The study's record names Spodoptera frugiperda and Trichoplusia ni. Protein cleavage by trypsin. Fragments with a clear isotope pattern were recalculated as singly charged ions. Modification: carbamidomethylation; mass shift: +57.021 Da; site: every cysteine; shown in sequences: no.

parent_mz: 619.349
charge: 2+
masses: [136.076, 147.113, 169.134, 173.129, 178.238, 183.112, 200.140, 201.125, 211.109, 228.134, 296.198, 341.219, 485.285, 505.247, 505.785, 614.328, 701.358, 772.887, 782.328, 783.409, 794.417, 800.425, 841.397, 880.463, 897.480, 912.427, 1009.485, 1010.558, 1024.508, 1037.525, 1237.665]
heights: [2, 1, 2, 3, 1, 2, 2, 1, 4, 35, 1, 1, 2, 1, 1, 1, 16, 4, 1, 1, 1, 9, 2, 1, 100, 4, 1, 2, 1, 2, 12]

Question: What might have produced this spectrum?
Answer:
1. LNIPVSEVNPR | high

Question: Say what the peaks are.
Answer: y8 at 897.48, b2 at 228.13, y6 at 701.36, y7 at 800.43, b2-17 at 211.11, a2 at 200.14, y4 at 485.29, y9 at 1010.56, y9^2 at 505.79, y5 at 614.33, b3 at 341.22